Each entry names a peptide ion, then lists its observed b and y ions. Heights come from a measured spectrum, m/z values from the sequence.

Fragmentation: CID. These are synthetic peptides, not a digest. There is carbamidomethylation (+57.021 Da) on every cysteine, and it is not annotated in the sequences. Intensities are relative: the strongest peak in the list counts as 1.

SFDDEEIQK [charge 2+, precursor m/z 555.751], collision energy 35
peak 235.108 0.21 [b2]; peak 275.171 0.04 [y2]; peak 350.135 0.09 [b3]; peak 388.255 0.05 [y3]; peak 438.701 0.01 [y7 2+]
peak 465.162 0.05 [b4]; peak 512.235 0.05 [y8 2+]; peak 517.298 0.08 [y4]; peak 594.204 0.03 [b5]; peak 646.341 0.08 [y5]
peak 723.247 0.03 [b6]; peak 761.368 0.17 [y6]; peak 836.331 0.06 [b7]; peak 876.395 1.00 [y7]; peak 964.389 0.10 [b8]

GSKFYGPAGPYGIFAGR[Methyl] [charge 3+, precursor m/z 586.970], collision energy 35
peak 189.135 0.03 [y1]; peak 232.634 0.02 [y4 2+]; peak 246.156 0.11 [y2]; peak 273.156 0.04 [b3]; peak 289.176 0.02 [y5 2+]
peak 292.147 0.01 [b5 2+]; peak 317.193 0.18 [y3]; peak 369.184 0.03 [b7 2+]; peak 399.219 0.06 [y7 2+]; peak 404.703 0.05 [b8 2+]
peak 420.224 0.08 [b4]; peak 433.214 0.10 [b9 2+]; peak 447.745 1.00 [y8 2+]; peak 464.262 0.89 [y4]; peak 476.256 0.67 [y9 2+]
peak 481.740 0.04 [b10 2+]; peak 511.775 0.06 [y10 2+]; peak 563.272 0.30 [b11 2+]; peak 577.346 0.60 [y5]; peak 591.783 0.01 [b12 2+]
peak 634.367 0.81 [y6]; peak 640.309 0.17 [b6]; peak 648.325 0.55 [b13 2+]; peak 670.343 0.20 [y13 2+]; peak 721.859 0.15 [b14 2+]
peak 737.362 0.03 [b7]; peak 743.878 0.17 [y14 2+]; peak 757.377 0.17 [b15 2+]; peak 785.888 0.04 [b16 2+]; peak 797.430 0.12 [y7]
peak 807.925 0.05 [y15 2+]; peak 808.399 0.28 [b8]; peak 851.441 0.04 [y16 2+]; peak 865.420 0.43 [b9]; peak 894.483 0.26 [y8]
peak 951.505 0.12 [y9]; peak 1022.542 0.03 [y10]; peak 1125.536 0.02 [b11]; peak 1182.558 0.03 [b12]; peak 1295.642 0.01 [b13]

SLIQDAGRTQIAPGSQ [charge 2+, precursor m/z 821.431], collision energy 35
peak 388.183 0.58 [y4]; peak 442.266 0.02 [b4]; peak 459.220 0.28 [y5]; peak 572.304 0.02 [y6]; peak 628.330 0.02 [b6]
peak 676.370 0.02 [b13 2+]; peak 700.362 0.02 [y7]; peak 721.373 0.01 [y14 2+]; peak 748.397 0.08 [b15 2+]; peak 801.410 0.02 [y8]
peak 841.453 0.06 [b8]; peak 942.500 0.03 [b9]; peak 1014.533 0.03 [y10]; peak 1070.559 0.06 [b10]; peak 1085.570 0.02 [y11]
peak 1183.643 0.48 [b11]; peak 1200.597 0.02 [y12]; peak 1254.680 1.00 [b12]; peak 1495.786 0.01 [b15]

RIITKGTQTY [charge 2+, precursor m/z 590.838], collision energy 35
peak 182.081 0.08 [y1]; peak 270.192 0.12 [b2]; peak 283.129 0.27 [y2]; peak 383.277 1.00 [b3]; peak 385.748 0.08 [b7 2+]
peak 411.187 0.04 [y3]; peak 449.777 0.35 [b8 2+]; peak 456.245 0.08 [y8 2+]; peak 484.324 0.69 [b4]; peak 500.301 0.46 [b9 2+]
peak 569.257 0.46 [y5]; peak 612.419 1.00 [b5]; peak 669.441 0.27 [b6]; peak 697.352 0.27 [y6]; peak 770.488 0.38 [b7]
peak 798.399 0.27 [y7]; peak 898.547 0.46 [b8]; peak 911.483 0.08 [y8]; peak 1024.567 0.12 [y9]

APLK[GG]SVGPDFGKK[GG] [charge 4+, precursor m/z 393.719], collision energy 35
peak 169.097 0.02 [b2]; peak 261.156 0.02 [y1]; peak 262.663 0.06 [b4 2+]; peak 269.145 0.06 [y6 3+]; peak 282.181 0.03 [b3]
peak 288.152 0.09 [y7 3+]; peak 297.174 0.10 [y4 2+]; peak 306.179 0.04 [b5 2+]; peak 321.175 0.04 [y8 3+]; peak 350.186 0.03 [y9 3+]
peak 355.713 0.29 [b6 2+]; peak 384.224 0.07 [b7 2+]; peak 403.214 0.23 [y6 2+]; peak 430.898 0.03 [y10 3+]; peak 431.725 1.00 [y7 2+]
peak 446.272 0.06 [y3]; peak 468.593 0.09 [y11 3+]; peak 481.259 0.12 [y8 2+]; peak 490.264 0.05 [b9 2+]; peak 500.944 0.05 [y12 3+]
peak 524.319 0.11 [b4]; peak 593.341 0.05 [y4]; peak 611.351 0.03 [b5]; peak 645.844 0.02 [y10 2+]; peak 708.367 0.02 [y5]
peak 710.420 0.02 [b6]

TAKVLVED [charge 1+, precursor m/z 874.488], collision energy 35
peak 301.187 0.02 [b3]; peak 400.255 0.18 [b4]; peak 513.340 0.28 [b5]; peak 574.308 0.05 [y5]; peak 612.408 1.00 [b6]
peak 702.403 0.17 [y6]; peak 741.451 0.67 [b7]; peak 773.440 0.01 [y7]

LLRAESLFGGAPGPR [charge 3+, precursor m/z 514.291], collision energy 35
peak 213.627 0.18 [y4 2+]; peak 249.145 0.02 [y5 2+]; peak 306.167 0.04 [y7 2+]; peak 329.193 0.06 [y3]; peak 379.701 0.34 [y8 2+]
peak 383.277 0.05 [b3]; peak 392.240 0.11 [b7 2+]; peak 426.246 1.00 [y4]; peak 436.243 0.02 [y9 2+]; peak 465.774 0.33 [b8 2+]
peak 479.759 0.01 [y10 2+]; peak 494.285 0.19 [b9 2+]; peak 497.283 0.06 [y5]; peak 522.795 0.06 [b10 2+]; peak 544.280 0.19 [y11 2+]
peak 554.305 0.26 [y6]; peak 558.314 0.98 [b11 2+]; peak 583.356 0.03 [b5]; peak 606.840 0.03 [b12 2+]; peak 611.326 0.63 [y7]
peak 657.849 0.31 [y13 2+]; peak 670.388 0.05 [b6]; peak 758.394 0.12 [y8]; peak 783.472 0.28 [b7]; peak 930.541 0.05 [b8]
peak 1115.621 0.06 [b11]

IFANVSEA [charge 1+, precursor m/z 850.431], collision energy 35
peak 306.130 0.02 [y3]; peak 332.197 0.02 [b3]; peak 405.198 0.01 [y4]; peak 446.240 0.10 [b4]; peak 519.241 0.12 [y5]
peak 545.308 0.96 [b5]; peak 590.278 0.17 [y6]; peak 632.340 0.25 [b6]; peak 761.383 1.00 [b7]

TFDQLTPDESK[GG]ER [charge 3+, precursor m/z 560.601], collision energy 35
peak 249.123 0.19 [b2]; peak 304.162 0.04 [y2]; peak 317.169 0.03 [y4 2+]; peak 364.150 0.06 [b3]; peak 381.691 0.03 [y5 2+]
peak 439.204 0.02 [y6 2+]; peak 487.731 1.00 [y7 2+]; peak 492.209 0.05 [b4]; peak 538.254 0.46 [y8 2+]; peak 546.299 0.06 [y3]
peak 594.796 0.14 [y9 2+]; peak 605.293 0.13 [b5]; peak 633.331 0.05 [y4]; peak 658.826 0.05 [y10 2+]; peak 688.820 0.10 [b11 2+]
peak 706.341 0.14 [b6]; peak 716.339 0.95 [y11 2+]; peak 753.341 0.02 [b12 2+]; peak 762.374 0.03 [y5]; peak 789.873 0.04 [y12 2+]
peak 877.401 0.01 [y6]; peak 918.420 0.01 [b8]; peak 974.454 0.19 [y7]; peak 1075.501 0.04 [y8]; peak 1188.585 0.01 [y9]

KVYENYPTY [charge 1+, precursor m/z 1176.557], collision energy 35
peak 380.182 0.09 [y3]; peak 391.234 0.03 [b3]; peak 520.277 0.07 [b4]; peak 543.245 0.06 [y4]; peak 634.320 0.07 [b5]
peak 657.288 0.01 [y5]; peak 786.330 0.01 [y6]; peak 797.383 1.00 [b6]; peak 894.436 0.06 [b7]; peak 949.394 0.06 [y7]
peak 995.483 0.18 [b8]